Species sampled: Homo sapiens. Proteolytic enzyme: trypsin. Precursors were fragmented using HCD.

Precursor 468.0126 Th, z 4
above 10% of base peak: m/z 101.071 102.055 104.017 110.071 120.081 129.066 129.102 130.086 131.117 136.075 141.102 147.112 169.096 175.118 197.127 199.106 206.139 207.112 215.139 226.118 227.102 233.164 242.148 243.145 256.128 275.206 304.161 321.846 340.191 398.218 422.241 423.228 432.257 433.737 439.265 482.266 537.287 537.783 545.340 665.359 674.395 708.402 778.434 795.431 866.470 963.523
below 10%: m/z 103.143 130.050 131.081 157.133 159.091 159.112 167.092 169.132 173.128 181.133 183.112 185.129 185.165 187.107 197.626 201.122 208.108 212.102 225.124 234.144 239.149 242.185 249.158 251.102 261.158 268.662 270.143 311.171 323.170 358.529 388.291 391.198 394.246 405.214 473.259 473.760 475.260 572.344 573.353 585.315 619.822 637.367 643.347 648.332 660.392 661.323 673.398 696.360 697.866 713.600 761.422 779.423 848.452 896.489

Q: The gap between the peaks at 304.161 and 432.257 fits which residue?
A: Between the peaks lies a gap of 128.096, matching lysine (K), for which the residue mass is 128.095.

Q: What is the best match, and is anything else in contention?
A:
* KNPVPELQPASYLKER (prob. 0.99)

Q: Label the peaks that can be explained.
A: 175.12 (y(1)) | 304.16 (y(2)) | 432.26 (y(3)) | 545.34 (y(4)) | 708.40 (y(5)) | 795.43 (y(6)) | 398.22 (y(6)^2) | 866.47 (y(7)) | 433.74 (y(7)^2) | 963.52 (y(8)) | 482.27 (y(8)^2) | 321.85 (y(8)^3) | 243.15 (b(2)) | 439.27 (b(4)) | 268.66 (b(5)^2) | 665.36 (b(6)) | 778.43 (b(7)) | 848.45 (y(7)-H2O) | 473.26 (y(8)-H2O^2) | 537.29 (y(9)-H2O^2) | 537.78 (y(9)-NH3^2) | 226.12 (b(2)-NH3) | 323.17 (b(3)-NH3) | 422.24 (b(4)-NH3) | 648.33 (b(6)-NH3) | 761.42 (b(7)-NH3) | 637.37 (a(6)) | 141.10 (internal-PA-CO) | 169.10 (internal-PA) | 169.13 (internal-PV-CO) | 197.13 (internal-PV) | 199.11 (internal-PE-CO) | 212.10 (internal-NP) | 227.10 (internal-PE) | 242.15 (internal-LQ) | 242.19 (internal-LK) | 251.10 (internal-SY) | 256.13 (internal-PAS) | 311.17 (internal-NPV) | 101.07 (imm Q) | 102.06 (imm E) | 136.08 (imm Y) | 473.76 (y(8)-H2O^2 M+1)

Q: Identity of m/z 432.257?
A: The signal at m/z 432.257 corresponds to y(3), namely the last 3 residues (KER), charge 1+.

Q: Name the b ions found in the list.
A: b2, b4, b5, b6 and b7.

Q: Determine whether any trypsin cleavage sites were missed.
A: 2: after K1 and K14.